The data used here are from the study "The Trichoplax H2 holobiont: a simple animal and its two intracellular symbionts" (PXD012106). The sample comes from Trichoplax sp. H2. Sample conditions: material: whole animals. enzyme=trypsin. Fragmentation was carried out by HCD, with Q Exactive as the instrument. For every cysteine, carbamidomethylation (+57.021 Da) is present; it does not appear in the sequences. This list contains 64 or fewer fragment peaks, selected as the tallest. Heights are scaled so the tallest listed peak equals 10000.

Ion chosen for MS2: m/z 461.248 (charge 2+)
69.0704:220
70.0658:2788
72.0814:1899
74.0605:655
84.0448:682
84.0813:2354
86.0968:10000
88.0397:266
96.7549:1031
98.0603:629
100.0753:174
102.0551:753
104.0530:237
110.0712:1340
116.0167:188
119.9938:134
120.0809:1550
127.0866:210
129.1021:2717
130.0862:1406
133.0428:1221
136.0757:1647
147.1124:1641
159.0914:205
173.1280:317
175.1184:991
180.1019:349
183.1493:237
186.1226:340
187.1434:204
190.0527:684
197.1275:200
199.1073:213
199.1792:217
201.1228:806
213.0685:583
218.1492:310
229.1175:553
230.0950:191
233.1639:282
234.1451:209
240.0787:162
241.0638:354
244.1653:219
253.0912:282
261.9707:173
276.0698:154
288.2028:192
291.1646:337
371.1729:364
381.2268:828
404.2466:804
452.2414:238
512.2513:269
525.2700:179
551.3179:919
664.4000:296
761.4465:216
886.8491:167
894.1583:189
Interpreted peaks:
m/z 147.1124: y1
m/z 234.1451: y2
m/z 291.1646: y3
m/z 404.2466: y4
m/z 551.3179: y5
m/z 664.4000: y6
m/z 761.4465: y7
m/z 381.2268: y7++
m/z 371.1729: b3
m/z 129.1021: y1-H2O
m/z 130.0862: y1-NH3
m/z 240.0787: b2-H2O
m/z 133.0428: a1
m/z 230.0950: a2
m/z 452.2414: precursor-H2O++
m/z 70.0658: P immonium
m/z 84.0813: K-NH3 immonium
m/z 86.0968: L/I immonium
m/z 120.0809: F immonium
Top candidate: CPIFLGSK
Posterior probability: 99%
Formula: C42H68N10O11S | Intensity explained: 60% | From protein: Fructose-1,6-bisphosphatase isozyme 2 (TRIADDRAFT_37385, B3RSK4) | Observed mass: 920.481 Da